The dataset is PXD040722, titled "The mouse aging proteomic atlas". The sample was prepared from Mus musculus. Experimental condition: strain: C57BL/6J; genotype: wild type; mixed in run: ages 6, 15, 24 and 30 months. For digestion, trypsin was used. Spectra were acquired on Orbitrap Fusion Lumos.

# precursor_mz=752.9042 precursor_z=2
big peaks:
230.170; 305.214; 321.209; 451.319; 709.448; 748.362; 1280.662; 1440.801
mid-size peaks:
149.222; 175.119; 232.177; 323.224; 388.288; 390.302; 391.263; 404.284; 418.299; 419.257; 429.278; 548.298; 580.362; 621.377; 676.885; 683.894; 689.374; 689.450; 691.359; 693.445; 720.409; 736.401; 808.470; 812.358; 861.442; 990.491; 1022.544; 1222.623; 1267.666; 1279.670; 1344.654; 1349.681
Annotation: 451.319 [y1]; 580.362 [y2]; 693.445 [y3]; 808.470 [y4]; 419.257 [b1]; 812.358 [b4]; 1022.544 [y6-CH4SO]; 748.362 [b4-CH4SO]; 861.442 [b5-CH4SO]; 990.491 [b6-CH4SO]; 391.263 [a1]; 305.214 [cleaved tag]
Candidate: [TMTpro]-NMM[Oxidation]DIEK[TMTpro] (confidence 0.65) or [TMTpro]-NM[Oxidation]MDIEK[TMTpro] (confidence 0.35)
Localization is not certain.
Taxon: Mus musculus | Neutral mass: 1503.794 Da